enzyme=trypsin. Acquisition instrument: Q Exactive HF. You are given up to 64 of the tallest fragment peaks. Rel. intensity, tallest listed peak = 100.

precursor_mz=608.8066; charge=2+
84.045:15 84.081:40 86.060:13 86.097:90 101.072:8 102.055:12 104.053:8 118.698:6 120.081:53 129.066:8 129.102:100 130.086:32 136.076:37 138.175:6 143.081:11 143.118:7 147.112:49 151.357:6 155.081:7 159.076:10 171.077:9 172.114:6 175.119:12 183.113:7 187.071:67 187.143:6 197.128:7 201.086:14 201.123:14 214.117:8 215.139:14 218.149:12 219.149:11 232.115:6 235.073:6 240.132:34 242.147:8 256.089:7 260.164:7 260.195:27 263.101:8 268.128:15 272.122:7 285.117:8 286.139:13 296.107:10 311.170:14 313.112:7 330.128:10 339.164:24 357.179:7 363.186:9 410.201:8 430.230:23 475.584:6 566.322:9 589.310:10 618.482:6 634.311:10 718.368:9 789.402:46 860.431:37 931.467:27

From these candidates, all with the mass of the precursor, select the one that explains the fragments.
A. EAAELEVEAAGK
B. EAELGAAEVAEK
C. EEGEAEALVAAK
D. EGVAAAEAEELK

Answer: D
Tally of matched b and y ions: 3 for A, 3 for B, 2 for C and 10 for D.

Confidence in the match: 0.99
Peak annotations: 129.102 -> y1-H2O; 86.097 -> imm(L/I); 187.071 -> b2; 147.112 -> y1; 789.402 -> y7; 84.081 -> imm(K-NH3); 860.431 -> y8; 130.086 -> y1-NH3; 260.195 -> y2; 931.467 -> y9; 339.164 -> b4-H2O; 84.045 -> imm(E-H2O); 268.128 -> b3-H2O; 201.086 -> int(AE); 286.139 -> b3; 102.055 -> a1; 143.081 -> int(AA); 589.310 -> y5; 330.128 -> int(EAE); 159.076 -> a2; 718.368 -> y6; 242.147 -> int(VAA); 214.117 -> int(AAA); 410.201 -> b5-H2O; 272.122 -> int(AAE); 357.179 -> b4